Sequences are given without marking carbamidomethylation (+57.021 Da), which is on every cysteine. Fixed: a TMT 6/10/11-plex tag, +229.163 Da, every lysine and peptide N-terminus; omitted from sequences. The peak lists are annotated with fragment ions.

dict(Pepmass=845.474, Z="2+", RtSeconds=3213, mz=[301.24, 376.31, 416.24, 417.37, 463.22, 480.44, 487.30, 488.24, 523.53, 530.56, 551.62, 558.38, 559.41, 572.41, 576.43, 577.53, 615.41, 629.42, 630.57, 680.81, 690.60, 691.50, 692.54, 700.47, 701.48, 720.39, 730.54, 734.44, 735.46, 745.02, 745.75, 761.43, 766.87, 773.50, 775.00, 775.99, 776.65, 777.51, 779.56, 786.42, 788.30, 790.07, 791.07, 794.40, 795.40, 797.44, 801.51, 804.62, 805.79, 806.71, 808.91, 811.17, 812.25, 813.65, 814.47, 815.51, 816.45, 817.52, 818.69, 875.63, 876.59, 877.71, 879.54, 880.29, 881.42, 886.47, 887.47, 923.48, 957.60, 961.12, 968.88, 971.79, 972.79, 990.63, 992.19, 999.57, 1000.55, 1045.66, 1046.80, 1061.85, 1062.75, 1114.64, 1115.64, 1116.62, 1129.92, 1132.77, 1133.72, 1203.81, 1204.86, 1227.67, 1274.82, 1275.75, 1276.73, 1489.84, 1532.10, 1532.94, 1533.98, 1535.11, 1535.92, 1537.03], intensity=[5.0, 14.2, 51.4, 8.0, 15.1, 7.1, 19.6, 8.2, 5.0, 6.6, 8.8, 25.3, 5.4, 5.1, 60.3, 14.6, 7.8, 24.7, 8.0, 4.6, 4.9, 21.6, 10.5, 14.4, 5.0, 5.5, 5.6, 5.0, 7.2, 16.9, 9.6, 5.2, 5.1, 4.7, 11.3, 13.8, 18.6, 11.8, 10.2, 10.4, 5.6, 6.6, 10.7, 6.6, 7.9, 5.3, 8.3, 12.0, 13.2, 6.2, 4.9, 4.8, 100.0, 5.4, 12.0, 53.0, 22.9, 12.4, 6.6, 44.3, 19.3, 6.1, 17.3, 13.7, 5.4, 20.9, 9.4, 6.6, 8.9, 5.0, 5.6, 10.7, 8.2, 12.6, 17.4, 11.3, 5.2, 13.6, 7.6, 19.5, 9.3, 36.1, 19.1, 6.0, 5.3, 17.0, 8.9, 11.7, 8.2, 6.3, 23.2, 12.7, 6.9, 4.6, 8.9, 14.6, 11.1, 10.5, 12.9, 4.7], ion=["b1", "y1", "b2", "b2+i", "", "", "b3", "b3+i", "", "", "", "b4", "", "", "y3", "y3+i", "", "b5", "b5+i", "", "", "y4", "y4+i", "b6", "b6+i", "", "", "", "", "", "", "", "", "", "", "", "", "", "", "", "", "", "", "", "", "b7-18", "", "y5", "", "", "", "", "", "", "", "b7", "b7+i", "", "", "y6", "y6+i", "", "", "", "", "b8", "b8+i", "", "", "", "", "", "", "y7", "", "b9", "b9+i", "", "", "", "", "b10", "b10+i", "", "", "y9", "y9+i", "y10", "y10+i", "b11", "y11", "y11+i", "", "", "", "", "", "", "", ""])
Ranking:
* ADAAAADAIDLSK: secure, 99%
Mods: only the fixed ones; Formula: C67[13C]8H126N16[15N]2O25; Calculated mass: 1688.9351 Da; Share of listed intensity explained: 50%; Bond coverage: 12 of 12; Protein: Plastid lipid-associated protein/fibrillin conserved domain-containing protein (PCAL00307_LOCUS7056, A0A7S3ZS03); Measured neutral mass: 1688.933 Da; Order not shown by the fragments: none

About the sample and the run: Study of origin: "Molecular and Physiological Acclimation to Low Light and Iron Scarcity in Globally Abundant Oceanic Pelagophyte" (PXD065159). Organism(s): Pelagomonas calceolata. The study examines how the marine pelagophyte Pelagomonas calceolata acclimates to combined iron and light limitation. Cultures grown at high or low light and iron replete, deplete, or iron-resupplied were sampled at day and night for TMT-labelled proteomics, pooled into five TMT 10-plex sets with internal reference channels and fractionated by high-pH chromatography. The sample: strain: CCMP1756; material: cells; medium: Aquil synthetic seawater; mixed conditions: iron replete, deplete and resupply at high and low light, day and night, plus pooled reference; fraction: 4. Digestion of the proteins employed trypsin. MS instrument: LTQ Orbitrap Velos | fragmentation: CID. MS2 resolution: low (0.5 m/z tolerance).